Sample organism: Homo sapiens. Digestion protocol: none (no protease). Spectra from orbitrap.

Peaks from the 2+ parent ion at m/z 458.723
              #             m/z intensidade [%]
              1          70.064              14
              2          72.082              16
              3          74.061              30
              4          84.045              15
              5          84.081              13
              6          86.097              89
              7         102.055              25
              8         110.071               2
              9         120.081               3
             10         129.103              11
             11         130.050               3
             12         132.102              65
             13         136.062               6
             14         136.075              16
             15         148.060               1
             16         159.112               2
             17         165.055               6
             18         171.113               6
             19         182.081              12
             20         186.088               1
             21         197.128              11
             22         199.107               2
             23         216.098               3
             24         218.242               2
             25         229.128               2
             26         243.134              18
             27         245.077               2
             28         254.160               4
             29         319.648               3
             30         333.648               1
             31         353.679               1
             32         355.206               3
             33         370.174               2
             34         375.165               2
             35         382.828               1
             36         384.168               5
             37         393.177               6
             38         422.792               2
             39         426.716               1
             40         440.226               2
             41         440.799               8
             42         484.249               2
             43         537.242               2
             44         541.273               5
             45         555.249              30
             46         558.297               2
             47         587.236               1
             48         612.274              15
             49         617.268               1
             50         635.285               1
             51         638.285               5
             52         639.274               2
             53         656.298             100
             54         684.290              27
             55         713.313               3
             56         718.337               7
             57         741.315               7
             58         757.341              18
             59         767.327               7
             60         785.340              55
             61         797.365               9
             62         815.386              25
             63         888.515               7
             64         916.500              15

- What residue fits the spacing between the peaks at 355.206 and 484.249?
  Here the gap is 129.043, a match for glutamate (E) with its residue mass of 129.043.

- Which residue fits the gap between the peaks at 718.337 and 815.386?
  Between the peaks lies a gap of 97.049, matching proline (P), for which the residue mass is 97.053.

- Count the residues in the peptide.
  Number of residues: 8.

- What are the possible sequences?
  TPREGDEL (confidence 0.99)

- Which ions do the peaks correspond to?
  imm P at 70.064, a1 at 74.061, imm E-H2O at 84.045, imm L/I at 86.097, imm E at 102.055, y1 at 132.102, a2 at 171.113, b2 at 199.107, y2-H2O at 243.134, internal DE at 245.077, internal PR at 254.160, b6-H2O++ at 319.648, b3 at 355.206, b7-H2O++ at 384.168, b7++ at 393.177, internal PREG at 440.226, b4 at 484.249, b5 at 541.273, internal PREGD at 555.249, b6-H2O at 638.285, b6-NH3 at 639.274, b6 at 656.298, internal PREGDE at 684.290, y6 at 718.337, a7 at 757.341, b7-H2O at 767.327, b7 at 785.340, y7 at 815.386

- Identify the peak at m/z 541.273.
  The peak at m/z 541.273 comes from b5, that is, the first 5 residues (TPREG), charge 1+.

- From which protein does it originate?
  Serine/threonine-protein kinase PLK1 (PLK1, P53350), residues 498 to 505.

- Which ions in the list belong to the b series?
  b2, b3, b4, b5, b6 and b7.

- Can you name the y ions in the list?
  y1, y6 and y7.